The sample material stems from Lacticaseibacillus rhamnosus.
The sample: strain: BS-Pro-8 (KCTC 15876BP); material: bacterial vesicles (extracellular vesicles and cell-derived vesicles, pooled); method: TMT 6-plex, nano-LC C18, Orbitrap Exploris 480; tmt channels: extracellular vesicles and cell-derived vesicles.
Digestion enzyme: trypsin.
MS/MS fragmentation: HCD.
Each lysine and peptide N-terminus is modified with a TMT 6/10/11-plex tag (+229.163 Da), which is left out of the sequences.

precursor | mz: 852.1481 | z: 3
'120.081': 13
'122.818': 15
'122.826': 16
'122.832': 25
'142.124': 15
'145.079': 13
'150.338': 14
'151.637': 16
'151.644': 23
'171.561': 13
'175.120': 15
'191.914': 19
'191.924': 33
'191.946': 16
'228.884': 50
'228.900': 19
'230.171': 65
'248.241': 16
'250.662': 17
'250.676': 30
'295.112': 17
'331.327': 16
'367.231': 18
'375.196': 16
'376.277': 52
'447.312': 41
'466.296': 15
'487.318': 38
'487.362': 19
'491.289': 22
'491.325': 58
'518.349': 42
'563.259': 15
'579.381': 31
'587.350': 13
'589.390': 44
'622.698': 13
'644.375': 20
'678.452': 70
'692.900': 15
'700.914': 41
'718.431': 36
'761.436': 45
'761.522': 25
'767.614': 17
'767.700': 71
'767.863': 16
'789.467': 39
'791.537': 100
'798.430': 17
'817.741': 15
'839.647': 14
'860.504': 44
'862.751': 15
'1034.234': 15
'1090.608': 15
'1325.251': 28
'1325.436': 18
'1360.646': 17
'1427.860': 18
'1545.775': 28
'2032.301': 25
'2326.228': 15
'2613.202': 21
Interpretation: HVIVLPNNGNIFM(+15.99)AAEAAAK (0.99)
Formula: C109[13C]8H190N28[15N]2O31S | Error: +3.2 ppm | Bonds covered: 15 of 19 | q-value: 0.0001 | Residues whose order the peaks leave open: P6-G9, F12-M13
Fragment assignments: [(376.277, "y1"), (447.312, "y2"), (518.349, "y3"), (589.390, "y4"), (718.431, "y5"), (789.467, "y6"), (860.504, "y7"), (367.231, "b1"), (466.296, "b2"), (579.381, "b3"), (678.452, "b4"), (791.537, "b5"), (587.350, "b9²⁺"), (644.375, "b10²⁺"), (700.914, "b11²⁺"), (1090.608, "y9-CH4SO"), (120.081, "imm. F"), (230.171, "whole tag")]